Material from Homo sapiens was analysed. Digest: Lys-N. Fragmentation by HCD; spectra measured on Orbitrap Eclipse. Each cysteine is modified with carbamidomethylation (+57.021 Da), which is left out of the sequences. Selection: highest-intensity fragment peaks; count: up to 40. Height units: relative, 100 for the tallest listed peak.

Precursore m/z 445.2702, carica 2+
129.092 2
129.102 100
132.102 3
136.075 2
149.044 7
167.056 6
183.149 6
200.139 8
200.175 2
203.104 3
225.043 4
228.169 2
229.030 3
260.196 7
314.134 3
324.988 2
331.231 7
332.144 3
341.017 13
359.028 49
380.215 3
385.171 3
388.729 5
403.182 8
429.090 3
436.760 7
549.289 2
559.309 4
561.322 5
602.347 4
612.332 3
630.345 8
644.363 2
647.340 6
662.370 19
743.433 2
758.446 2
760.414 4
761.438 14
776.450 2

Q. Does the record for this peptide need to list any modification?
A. No modification to report.

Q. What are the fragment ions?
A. y1 132.102 | a2 200.175 | b2 228.169 | y2 260.196 | int(TTE-H2O) 314.134 | y3 331.231 | int(TTE) 332.144 | int(TTEA) 403.182 | p-NH3++ 436.760 | b5 559.309 | y5 561.322 | a6 602.347 | b6-H2O 612.332 | b6 630.345 | y6-H2O 644.363 | y6 662.370 | y7-H2O 743.433 | b7 758.446 | y7 761.438

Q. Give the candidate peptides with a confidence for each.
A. KVTTEAKL
Match confidence: confident, 99%

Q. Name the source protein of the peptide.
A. Myosin-9 (MYH9, P35579), residues 966 to 973.

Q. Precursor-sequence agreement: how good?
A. Error in ppm: -2.5 (calculated m/z 445.2713).

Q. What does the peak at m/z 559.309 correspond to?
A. Ion: b5. m/z: 559.309. Corresponds to the first 5 residues (KVTTE), charge 1+.

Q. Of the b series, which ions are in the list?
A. b2, b5, b6 and b7.